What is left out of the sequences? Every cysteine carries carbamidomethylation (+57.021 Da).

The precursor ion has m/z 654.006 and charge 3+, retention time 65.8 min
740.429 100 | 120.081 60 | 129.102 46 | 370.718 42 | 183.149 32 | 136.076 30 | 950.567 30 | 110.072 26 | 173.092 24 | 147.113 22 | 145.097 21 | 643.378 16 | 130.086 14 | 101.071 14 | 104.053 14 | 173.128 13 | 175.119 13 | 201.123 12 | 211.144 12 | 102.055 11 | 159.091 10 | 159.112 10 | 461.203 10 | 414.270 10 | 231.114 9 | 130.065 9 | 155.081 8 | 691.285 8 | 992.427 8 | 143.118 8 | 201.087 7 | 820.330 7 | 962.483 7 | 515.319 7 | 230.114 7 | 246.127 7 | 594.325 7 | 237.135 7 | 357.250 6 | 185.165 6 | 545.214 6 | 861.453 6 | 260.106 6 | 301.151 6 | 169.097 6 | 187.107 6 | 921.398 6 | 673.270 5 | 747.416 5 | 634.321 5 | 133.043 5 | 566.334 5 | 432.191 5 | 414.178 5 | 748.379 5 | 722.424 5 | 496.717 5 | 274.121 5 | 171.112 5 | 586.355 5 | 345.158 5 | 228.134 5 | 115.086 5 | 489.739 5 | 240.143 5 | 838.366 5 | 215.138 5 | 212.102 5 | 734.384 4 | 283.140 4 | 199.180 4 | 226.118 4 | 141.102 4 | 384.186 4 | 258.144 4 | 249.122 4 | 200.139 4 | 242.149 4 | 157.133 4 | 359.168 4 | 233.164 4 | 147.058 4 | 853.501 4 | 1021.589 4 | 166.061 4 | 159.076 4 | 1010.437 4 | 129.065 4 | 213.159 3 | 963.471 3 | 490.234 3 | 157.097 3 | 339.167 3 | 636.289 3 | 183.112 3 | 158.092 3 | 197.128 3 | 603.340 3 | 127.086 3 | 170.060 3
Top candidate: TAGAMMQFTAPIPGATGPIK
How sure: confident
Other candidates: -
PTMs: none | Intensity explained: 62% | Protein: Testis-expressed basic protein 1 (TSBP1, Q5SRN2) | Species: Homo sapiens | Precursor neutral mass: 1958.996 Da | Stretches of unproven order: T1-A2, M6-Q7, T9-A10, P11-I12, P18-I19
Peak labels: 101.071 immonium Q, 104.053 immonium M, 120.081 immonium F, 129.065 int(AG), 129.102 y1-H2O, 130.086 y1-NH3, 141.102 int(AP-CO), 145.097 a2, 147.113 y1, 155.081 b2-H2O, 159.076 int(TG), 169.097 int(AP), 173.092 b2, 183.149 int(PI-CO), 211.144 int(PI), 212.102 b3-H2O, 226.118 int(PGA), 230.114 b3, 231.114 int(FT-H2O), 249.122 int(FT), 260.106 int(MQ), 283.140 b4-H2O, 301.151 b4, 357.250 y3, 370.718 y8 2+, 384.186 int(PGATG), 414.178 b5-H2O, 414.270 y4, 432.191 b5, 515.319 y5, 545.214 b6-H2O, 586.355 y6, 643.378 y7, 673.270 b7-H2O, 691.285 b7, 722.424 y8-H2O, 740.429 y8, 838.366 b8, 921.398 b9-H2O, 950.567 y10, 992.427 b10-H2O, 1010.437 b10

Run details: organism=Homo sapiens. Experimental condition: material: ejaculated spermatozoa. The protein sample was treated with trypsin for digestion. Spectra were acquired by HCD fragmentation.